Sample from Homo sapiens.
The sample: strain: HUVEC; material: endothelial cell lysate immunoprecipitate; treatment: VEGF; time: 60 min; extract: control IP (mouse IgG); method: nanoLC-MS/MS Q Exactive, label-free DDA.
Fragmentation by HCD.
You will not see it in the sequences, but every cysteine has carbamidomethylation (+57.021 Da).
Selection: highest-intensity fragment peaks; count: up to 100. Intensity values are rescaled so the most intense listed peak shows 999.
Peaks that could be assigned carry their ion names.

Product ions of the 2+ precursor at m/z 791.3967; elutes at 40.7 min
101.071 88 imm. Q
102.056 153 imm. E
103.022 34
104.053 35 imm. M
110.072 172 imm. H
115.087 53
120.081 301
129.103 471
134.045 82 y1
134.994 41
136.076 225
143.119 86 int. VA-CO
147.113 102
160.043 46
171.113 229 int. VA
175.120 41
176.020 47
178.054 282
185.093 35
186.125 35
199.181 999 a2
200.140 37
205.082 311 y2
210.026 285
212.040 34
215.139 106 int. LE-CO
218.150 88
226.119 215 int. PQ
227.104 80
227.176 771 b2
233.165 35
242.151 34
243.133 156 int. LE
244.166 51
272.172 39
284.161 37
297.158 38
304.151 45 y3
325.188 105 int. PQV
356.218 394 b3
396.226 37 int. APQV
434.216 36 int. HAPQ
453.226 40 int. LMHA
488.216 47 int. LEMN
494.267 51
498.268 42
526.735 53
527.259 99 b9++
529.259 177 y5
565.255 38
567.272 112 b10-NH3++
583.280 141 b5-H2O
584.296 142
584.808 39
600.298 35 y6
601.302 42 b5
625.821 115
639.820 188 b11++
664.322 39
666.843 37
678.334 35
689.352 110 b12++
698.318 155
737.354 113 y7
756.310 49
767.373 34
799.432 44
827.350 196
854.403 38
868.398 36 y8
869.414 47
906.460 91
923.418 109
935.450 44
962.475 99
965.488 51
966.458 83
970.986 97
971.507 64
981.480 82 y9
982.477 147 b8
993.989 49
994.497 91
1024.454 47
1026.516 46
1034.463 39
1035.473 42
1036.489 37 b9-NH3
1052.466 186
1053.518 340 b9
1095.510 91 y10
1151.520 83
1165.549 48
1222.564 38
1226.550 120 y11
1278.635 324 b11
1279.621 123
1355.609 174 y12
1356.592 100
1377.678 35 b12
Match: LLEMNLMHAPQVAD [99%]
Share of listed intensity explained: 56%; Bonds covered: 11 of 13; Protein match: Clathrin heavy chain 1 (CLTC, Q00610); Measured neutral mass: 1580.779 Da